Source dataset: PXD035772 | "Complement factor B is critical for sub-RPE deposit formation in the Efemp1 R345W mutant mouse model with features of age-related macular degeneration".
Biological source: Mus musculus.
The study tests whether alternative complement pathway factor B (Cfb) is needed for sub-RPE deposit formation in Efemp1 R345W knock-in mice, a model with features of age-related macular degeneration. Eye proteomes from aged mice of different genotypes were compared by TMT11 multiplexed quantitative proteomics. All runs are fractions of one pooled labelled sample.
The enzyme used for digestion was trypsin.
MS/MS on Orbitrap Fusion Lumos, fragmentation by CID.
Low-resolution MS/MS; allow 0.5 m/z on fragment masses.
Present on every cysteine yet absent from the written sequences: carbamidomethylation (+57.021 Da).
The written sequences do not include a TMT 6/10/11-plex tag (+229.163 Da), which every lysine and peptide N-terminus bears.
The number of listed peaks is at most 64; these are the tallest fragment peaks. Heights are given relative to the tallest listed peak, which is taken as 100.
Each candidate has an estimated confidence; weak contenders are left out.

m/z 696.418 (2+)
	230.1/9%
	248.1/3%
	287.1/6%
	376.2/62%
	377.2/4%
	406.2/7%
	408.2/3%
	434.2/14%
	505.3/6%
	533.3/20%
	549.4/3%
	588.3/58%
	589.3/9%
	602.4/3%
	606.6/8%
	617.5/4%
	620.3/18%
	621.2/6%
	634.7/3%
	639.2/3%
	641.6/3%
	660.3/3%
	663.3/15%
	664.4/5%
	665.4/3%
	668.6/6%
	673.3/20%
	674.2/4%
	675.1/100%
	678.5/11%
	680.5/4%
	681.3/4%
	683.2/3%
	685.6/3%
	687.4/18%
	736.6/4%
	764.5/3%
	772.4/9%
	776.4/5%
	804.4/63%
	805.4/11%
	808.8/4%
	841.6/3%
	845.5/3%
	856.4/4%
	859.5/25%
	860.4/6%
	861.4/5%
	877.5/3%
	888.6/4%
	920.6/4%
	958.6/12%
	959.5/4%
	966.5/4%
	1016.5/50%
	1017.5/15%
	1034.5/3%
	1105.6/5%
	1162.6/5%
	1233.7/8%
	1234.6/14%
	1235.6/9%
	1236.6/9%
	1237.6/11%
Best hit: GFVSALPDK
Confidence in the match: confident, 99%
Cleavages seen: 6 of 8; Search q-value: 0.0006; Protein: Multidrug resistance-associated protein 1 (Abcc1, O35379)
Marked peaks:
- 287.1: b1
- 376.2: y1
- 377.2: y1 M+1
- 406.2: a2
- 434.2: b2
- 505.3: a3
- 533.3: b3
- 588.3: y3
- 589.3: y3 M+1
- 602.4: b4-18
- 620.3: b4
- 621.2: b4 M+1
- 673.3: b5-18
- 674.2: b5-18 M+1
- 687.4: p-18^2+
- 772.4: y5
- 804.4: b6
- 805.4: b6 M+1
- 859.5: y6
- 860.4: y6 M+1
- 958.6: y7
- 959.5: y7 M+1
- 1016.5: b8
- 1017.5: b8 M+1
- 1105.6: y8